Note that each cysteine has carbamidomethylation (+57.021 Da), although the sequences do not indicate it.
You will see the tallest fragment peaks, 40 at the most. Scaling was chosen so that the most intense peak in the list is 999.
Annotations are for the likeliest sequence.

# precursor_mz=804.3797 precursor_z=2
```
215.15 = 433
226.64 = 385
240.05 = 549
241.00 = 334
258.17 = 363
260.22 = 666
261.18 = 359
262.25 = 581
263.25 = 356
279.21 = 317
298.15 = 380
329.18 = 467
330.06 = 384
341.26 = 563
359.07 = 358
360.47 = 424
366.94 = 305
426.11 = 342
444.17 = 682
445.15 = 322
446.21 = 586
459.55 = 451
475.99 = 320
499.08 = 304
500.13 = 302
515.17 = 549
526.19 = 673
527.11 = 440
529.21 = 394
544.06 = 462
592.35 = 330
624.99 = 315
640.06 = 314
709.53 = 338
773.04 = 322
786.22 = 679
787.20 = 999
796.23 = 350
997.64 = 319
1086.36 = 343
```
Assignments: 426.11: y3 +NHR | 1086.36: y9 | 544.06: y9(2+) | 258.17: b2 +EQ | 359.07: b3 +T | 240.05: b2-H2O
Ranked matches:
1) EQTYTVLSEMNHR | 0.98
Calculated monoisotopic mass: 1606.7410 Da | Mass error: +2.4 ppm | Intensity explained: 14% | Cleavages seen: 4 of 12 | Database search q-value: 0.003 | Precursor neutral mass: 1606.745 Da | Residues whose order the peaks leave open: E1-Q2, T5-M10, N11-R13

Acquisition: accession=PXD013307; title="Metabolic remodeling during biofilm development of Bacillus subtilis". Sample: Bacillus subtilis subsp. subtilis NCIB 3610 = ATCC 6051 = DSM 10. Recorded for this sample: strain: NCIB 3610; material: pellicle biofilm cells; time: 28 h. The sample was digested using trypsin. The experiment used HCD for fragmentation. Expect fragment mass errors of up to 0.5 m/z.